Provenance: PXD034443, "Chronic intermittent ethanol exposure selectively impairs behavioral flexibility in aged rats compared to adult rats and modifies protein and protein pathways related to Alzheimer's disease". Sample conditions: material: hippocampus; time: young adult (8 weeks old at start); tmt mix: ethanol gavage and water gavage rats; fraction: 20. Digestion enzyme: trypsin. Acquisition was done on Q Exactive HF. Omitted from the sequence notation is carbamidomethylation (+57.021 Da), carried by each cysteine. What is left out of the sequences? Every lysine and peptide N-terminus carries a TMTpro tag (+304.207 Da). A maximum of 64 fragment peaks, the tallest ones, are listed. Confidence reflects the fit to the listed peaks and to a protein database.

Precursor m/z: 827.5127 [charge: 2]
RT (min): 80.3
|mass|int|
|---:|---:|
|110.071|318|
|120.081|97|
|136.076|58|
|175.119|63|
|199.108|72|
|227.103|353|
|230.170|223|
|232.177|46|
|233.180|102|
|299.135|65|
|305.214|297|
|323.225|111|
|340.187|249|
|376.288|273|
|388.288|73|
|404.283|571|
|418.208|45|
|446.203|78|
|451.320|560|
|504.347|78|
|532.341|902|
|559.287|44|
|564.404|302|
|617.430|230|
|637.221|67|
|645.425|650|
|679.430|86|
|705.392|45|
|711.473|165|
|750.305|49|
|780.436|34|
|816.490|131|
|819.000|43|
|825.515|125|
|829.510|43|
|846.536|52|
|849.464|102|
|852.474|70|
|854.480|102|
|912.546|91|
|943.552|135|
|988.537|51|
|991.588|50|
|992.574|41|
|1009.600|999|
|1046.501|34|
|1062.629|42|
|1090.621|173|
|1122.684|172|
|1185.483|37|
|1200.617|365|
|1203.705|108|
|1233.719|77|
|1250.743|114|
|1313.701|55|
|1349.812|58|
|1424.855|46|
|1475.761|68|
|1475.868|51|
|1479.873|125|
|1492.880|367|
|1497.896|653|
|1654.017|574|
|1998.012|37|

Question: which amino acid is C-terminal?
Lysine [K].

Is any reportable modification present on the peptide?
No, nothing to report.

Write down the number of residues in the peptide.
9 residues long.

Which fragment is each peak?
y1 = 451.320 | y2 = 564.404 | y3 = 711.473 | y4 = 825.515 | y5 = 912.546 | y6 = 1009.600 | y7 = 1122.684 | y8 = 1250.743 | b1 = 404.283 | b2 = 532.341 | b3 = 645.425 | b5 = 829.510 | b6 = 943.552 | b7 = 1090.621 | b8 = 1203.705 | y6-H2O = 991.588 | y6-NH3 = 992.574 | y8-NH3 = 1233.719 | a1 = 376.288 | a2 = 504.347 | a3 = 617.430 | a7 = 1062.629 | prec-NH3++ = 819.000 | prec = 1654.017 | internal PSN = 299.135 | internal PSNF = 446.203 | internal PSNFL = 559.287 | imm(F) = 120.081 | tag ion = 305.214

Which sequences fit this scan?
VQLPSNFLK, probability 99%

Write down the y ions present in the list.
y1, y2, y3, y4, y5, y6, y7 and y8.